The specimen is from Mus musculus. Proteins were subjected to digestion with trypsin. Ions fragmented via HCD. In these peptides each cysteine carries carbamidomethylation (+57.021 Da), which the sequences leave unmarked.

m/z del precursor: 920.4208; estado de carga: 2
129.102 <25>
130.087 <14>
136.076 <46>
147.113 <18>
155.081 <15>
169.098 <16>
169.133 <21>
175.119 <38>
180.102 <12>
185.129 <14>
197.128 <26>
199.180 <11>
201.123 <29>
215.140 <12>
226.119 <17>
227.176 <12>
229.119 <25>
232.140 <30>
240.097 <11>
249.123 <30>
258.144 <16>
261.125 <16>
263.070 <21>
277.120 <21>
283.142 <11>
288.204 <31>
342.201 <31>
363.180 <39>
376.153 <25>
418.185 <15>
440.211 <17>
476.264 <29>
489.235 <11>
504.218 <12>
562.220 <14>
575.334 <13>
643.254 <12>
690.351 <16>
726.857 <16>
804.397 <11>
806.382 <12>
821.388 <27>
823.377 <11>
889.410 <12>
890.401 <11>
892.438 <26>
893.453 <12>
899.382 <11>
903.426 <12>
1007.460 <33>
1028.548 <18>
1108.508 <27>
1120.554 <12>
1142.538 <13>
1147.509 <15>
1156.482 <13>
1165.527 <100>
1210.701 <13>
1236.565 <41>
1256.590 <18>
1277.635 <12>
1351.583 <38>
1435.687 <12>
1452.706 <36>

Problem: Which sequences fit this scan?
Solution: LDLM[Oxidation]DAGTDAMDVLMGR
Chance of being right: 0.99
Runners-up: none

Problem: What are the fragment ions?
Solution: 175.119: y1, 201.123: a2, 229.119: b2, 232.140: y2, 261.125: internal LM[Oxidation], 263.070: internal M[Oxidation]D, 342.201: b3, 363.180: y3, 376.153: internal DLM[Oxidation], 476.264: y4, 489.235: b4, 575.334: y5, 690.351: y6, 821.388: y7, 892.438: y8, 1007.460: y9, 1108.508: y10, 1147.509: y11-H2O, 1165.527: y11, 1236.565: y12, 1351.583: y13

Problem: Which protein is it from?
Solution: Dynamin-1-like protein (Dnm1l, Q8K1M6), residues 217 to 233.

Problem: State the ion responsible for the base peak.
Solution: That's y11 at m/z 1165.527, in other words the last 11 residues (GTDAMDVLMGR), charge 1+.